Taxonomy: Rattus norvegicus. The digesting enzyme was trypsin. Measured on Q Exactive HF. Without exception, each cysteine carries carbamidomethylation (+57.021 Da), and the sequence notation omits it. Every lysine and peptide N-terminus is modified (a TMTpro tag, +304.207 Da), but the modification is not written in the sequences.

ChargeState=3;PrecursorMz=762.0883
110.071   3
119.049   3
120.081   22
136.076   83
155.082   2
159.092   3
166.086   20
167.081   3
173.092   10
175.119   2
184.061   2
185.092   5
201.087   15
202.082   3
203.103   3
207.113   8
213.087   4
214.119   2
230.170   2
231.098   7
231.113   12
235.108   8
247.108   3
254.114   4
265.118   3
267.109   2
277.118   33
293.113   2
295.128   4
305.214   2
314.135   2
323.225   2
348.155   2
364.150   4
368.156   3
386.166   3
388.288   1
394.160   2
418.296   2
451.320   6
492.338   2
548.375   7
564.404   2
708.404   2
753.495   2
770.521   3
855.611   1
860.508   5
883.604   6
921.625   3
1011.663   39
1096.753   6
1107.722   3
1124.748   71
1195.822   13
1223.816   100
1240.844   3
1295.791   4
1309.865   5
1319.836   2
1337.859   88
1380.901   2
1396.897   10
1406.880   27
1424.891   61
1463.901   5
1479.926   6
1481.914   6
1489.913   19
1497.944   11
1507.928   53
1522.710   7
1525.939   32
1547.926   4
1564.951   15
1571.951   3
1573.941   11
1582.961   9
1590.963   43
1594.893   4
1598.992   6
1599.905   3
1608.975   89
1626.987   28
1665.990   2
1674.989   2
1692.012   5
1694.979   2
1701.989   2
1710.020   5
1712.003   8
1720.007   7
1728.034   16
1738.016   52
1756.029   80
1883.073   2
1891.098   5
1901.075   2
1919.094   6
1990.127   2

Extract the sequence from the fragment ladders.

The precursor, m/z 762.0883 with charge state 3+, has neutral mass 2283.243 Da.

b series, read from the N-terminus, beginning at a proton (1.007):
b(n) 770.521: +769.514 = a gap, left open
b(n) 883.604: +113.083 = L/I
b(n) 1011.663: +128.059 = Q
b(n) 1124.748: +113.085 = L/I
b(n) 1223.816: +99.068 = V
b(n) 1337.859: +114.043 = N
b(n) 1424.891: +87.032 = S
b(n) 1525.939: +101.048 = T
b(n) 1626.987: +101.048 = T
b(n) 1756.029: +129.042 = E
b(n) 1919.094: +163.065 = Y
b(n) 1990.127: +71.033 = A
Difference between MH+ less water and the last b ion: 276.11 = a gap that could be E + F

Result: <gap 769.514>LQLVNSTTEYA<gap 276.11>, incomplete where a mass is shown. Any L could be I.

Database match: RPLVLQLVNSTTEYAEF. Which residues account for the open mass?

769.514 Da is [TMTpro]-RPLV, whose residues add up to 769.513.
276.11 Da is EF, whose residues add up to 276.111.
Its calculated mass is 2283.244 Da, and the precursor gives 2283.243.

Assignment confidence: 0.99
Explained peaks: 120.08 (Imm-F); 136.08 (Imm-Y); 166.09 (y1+); 173.09 (int AE-CO); 185.09 (int TT-H2O); 201.09 (int AE); 202.08 (int NS); 203.10 (int TT); 207.11 (int YA-CO); 213.09 (int TE-H2O); 214.12 (int VN); 231.10 (int TE); 235.11 (int YA); 265.12 (int EY-CO); 277.12 (y2-H2O+); 293.11 (int EY); 295.13 (y2+); 305.21 (intact tag); 348.16 (y3-H2O+); 364.15 (int EYA); 394.16 (int TEY); 753.50 (b4-NH3+); 770.52 (b4+); 855.61 (a5+); 883.60 (b5+); 1011.66 (b6+); 1096.75 (a7+); 1107.72 (b7-NH3+); 1124.75 (b7+); 1195.82 (a8+); 1223.82 (b8+); 1309.87 (a9+); 1337.86 (b9+); 1396.90 (a10+); 1406.88 (b10-H2O+); 1424.89 (b10+); 1497.94 (a11+); 1507.93 (b11-H2O+); 1525.94 (b11+); 1598.99 (a12+); 1608.98 (b12-H2O+); 1626.99 (b12+); 1728.03 (a13+); 1738.02 (b13-H2O+); 1756.03 (b13+); 1891.10 (a14+); 1901.08 (b14-H2O+); 1919.09 (b14+); 1990.13 (b15+)